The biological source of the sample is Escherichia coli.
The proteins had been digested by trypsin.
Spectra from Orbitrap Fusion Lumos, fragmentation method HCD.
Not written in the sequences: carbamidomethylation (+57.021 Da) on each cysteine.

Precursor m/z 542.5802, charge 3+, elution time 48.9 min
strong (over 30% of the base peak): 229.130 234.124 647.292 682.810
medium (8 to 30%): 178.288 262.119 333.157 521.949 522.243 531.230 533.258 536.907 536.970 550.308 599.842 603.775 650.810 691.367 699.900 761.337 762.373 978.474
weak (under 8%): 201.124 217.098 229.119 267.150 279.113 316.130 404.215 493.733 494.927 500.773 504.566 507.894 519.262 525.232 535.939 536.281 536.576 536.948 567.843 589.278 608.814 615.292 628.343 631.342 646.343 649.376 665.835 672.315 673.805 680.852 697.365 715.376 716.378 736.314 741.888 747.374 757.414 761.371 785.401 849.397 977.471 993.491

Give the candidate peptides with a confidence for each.
NFASYGHLM(+15.99)GEMPR - 0.95

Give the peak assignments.
682.810: y12^2, 234.124: a2, 647.292: y11^2, 262.119: b2, 603.775: y10^2, 650.810: y12-CH4SO^2, 522.243: y9^2, 333.157: b3, 536.907: prec-NH3^3, 589.278: y5, 849.397: y7, 736.314: y6, 493.733: y8^2, 615.292: y11-CH4SO^2, 673.805: y12-H2O^2, 672.315: y6-CH4SO, 785.401: y7-CH4SO, 504.566: y13^3, 536.576: prec-H2O^3, 316.130: b3-NH3